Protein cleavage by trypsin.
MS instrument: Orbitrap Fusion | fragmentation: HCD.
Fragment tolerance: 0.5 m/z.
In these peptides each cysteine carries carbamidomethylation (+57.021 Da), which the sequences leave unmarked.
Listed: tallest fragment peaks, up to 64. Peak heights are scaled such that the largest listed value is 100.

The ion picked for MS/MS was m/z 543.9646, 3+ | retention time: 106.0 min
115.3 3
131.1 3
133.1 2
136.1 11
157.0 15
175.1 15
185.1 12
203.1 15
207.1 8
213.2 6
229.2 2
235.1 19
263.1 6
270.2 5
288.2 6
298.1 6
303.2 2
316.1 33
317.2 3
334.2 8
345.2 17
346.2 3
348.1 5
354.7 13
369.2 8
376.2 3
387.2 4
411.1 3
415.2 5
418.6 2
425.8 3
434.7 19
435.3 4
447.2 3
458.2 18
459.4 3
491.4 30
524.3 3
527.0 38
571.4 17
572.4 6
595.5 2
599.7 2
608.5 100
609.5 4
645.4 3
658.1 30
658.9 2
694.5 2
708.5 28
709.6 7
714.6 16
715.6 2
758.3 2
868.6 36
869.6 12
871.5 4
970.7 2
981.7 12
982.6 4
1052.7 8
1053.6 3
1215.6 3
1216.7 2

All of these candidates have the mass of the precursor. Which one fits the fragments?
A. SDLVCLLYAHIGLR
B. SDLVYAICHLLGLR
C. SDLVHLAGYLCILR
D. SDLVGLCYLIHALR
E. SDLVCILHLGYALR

B = SDLVYAICHLLGLR. Matching b and y ions: 15 for A, 21 for B, 10 for C, 10 for D and 10 for E.

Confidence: 99%
Fragment ions: 345.2 (y3 +GLR), 458.2 (y4 +L), 571.4 (y5 +L), 708.5 (y6 +H), 354.7 (y6++), 868.6 (y7 +C), 434.7 (y7++), 981.7 (y8 +I), 491.4 (y8++), 1052.7 (y9 +A), 527.0 (y9++), 1215.6 (y10 +Y), 608.5 (y10++), 658.1 (y11++ +V), 714.6 (y12++ +L), 203.1 (b2 +SD), 316.1 (b3 +L), 415.2 (b4 +V), 157.0 (y1-H2O), 270.2 (y2-H2O), 185.1 (b2-H2O), 298.1 (b3-H2O), 175.1 (y1 or a2), 136.1 (immonium Y), 459.4 (y4 isotope), 572.4 (y5 isotope), 709.6 (y6 isotope), 869.6 (y7 isotope), 982.6 (y8 isotope), 1053.6 (y9 isotope), 1216.7 (y10 isotope)